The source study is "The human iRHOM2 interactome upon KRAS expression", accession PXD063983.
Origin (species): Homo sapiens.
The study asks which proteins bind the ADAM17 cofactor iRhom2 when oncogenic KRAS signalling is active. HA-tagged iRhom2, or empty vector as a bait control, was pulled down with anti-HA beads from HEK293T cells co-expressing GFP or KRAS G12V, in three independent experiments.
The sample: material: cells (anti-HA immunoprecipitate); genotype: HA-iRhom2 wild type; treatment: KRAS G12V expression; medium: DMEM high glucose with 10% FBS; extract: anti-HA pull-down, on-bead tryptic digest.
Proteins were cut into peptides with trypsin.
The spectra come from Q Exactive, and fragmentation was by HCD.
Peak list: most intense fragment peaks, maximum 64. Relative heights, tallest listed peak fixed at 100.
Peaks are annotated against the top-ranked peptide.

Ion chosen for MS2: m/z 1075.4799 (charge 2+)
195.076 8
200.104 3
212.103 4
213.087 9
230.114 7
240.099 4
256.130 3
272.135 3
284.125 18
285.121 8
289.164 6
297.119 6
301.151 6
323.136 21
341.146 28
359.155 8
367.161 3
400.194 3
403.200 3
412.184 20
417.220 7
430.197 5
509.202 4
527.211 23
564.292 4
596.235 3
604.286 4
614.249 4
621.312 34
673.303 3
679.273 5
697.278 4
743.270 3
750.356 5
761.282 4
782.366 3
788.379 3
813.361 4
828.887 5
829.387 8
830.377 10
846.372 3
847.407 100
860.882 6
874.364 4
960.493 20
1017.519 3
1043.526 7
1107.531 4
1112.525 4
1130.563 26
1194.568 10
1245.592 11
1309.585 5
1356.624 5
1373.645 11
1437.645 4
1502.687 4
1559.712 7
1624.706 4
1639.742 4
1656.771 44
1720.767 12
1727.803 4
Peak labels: y2 +NR 289.164, y3 +Q 417.220, y4 +F 564.292, y5 +G 621.312, y6 +E 750.356, y7 +P 847.407, y8 +L 960.493, y9 +M[Oxidation] 1107.531, y10 +S 1194.568, y11 +D 1309.585, y12 +Q 1437.645, y15 +PGE 1720.767, y15²⁺ 860.882, b3 +ETQ 359.155, b4 +A 430.197, y2-NH3 272.135, y3-NH3 400.194, y5-NH3 604.286, y7-H2O 829.387, y7-NH3 830.377, y9-CH4SO 1043.526, y10-CH4SO 1130.563, y11-CH4SO 1245.592, y12-CH4SO 1373.645, y13-CH4SO 1502.687, y14-CH4SO 1559.712, y15-CH4SO 1656.771, y15-CH4SO²⁺ 828.887, y16-CH4SO 1727.803, b2-H2O 213.087, b3-H2O 341.146, b4-H2O 412.184, internal QA 200.104, internal TQ-H2O 212.103, internal TQ 230.114, internal PGE 284.125, internal TQA 301.151, internal PGEQD 527.211
Peptide call: ETQAPGEQDSM[Oxidation]LPEGFQNR
Probability correct: 0.99
Next best: none found
Elemental formula: C88H136N26O35S; Mass error: +3.3 ppm; Cleavages seen: 13 of 18; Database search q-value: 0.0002; Organism: Homo sapiens; Order taken from the database: E1-Q3, P5-E7, N18-R19